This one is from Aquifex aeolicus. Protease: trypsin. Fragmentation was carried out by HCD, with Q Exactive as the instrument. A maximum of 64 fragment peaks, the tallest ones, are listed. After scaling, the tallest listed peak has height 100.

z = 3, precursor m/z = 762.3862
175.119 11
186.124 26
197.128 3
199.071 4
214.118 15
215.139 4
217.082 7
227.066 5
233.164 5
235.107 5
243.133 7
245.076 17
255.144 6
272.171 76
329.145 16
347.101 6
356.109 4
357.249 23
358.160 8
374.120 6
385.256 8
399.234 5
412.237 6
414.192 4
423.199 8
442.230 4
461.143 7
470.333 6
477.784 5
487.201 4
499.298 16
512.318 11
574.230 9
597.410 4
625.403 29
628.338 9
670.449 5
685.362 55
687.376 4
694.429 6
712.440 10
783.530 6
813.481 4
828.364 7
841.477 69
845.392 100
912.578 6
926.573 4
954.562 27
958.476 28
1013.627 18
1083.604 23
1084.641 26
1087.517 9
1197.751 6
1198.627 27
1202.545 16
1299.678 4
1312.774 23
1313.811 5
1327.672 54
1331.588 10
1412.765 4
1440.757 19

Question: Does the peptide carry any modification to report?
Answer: Yes. Modification list: carbamidomethylation on C13.

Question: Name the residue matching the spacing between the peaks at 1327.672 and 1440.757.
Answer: Difference 113.085, in line with leucine or isoleucine (L/I) (residue mass 113.084).

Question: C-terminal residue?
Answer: It is arginine (R).

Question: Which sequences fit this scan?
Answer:
1) RLEIISEIEDEIC[Carbamidomethyl]GENIPR - confident, 99%

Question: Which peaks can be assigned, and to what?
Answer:
175.119 → y1
272.171 → y2
385.256 → y3
499.298 → y4
628.338 → y5
685.362 → y6
845.392 → y7
423.199 → y7^2+
958.476 → y8
1087.517 → y9
1202.545 → y10
1331.588 → y11
399.234 → b3
512.318 → b4
625.403 → b5
712.440 → b6
841.477 → b7
954.562 → b8
477.784 → b8^2+
1083.604 → b9
1198.627 → b10
1327.672 → b11
1440.757 → b12
255.144 → y2-NH3
828.364 → y7-NH3
414.192 → y7-H2O^2+
694.429 → b6-H2O
412.237 → b7-H2O^2+
597.410 → a5
813.481 → a7
1299.678 → a11
1412.765 → a12
199.071 → int. SE-H2O
215.139 → int. LE-CO
217.082 → int. SE
227.066 → int. ED-H2O
243.133 → int. LE
245.076 → int. ED
347.101 → int. C[Carbamidomethyl]GE
356.109 → int. EDE-H2O
358.160 → int. IED
374.120 → int. EDE
461.143 → int. C[Carbamidomethyl]GEN
487.201 → int. EIED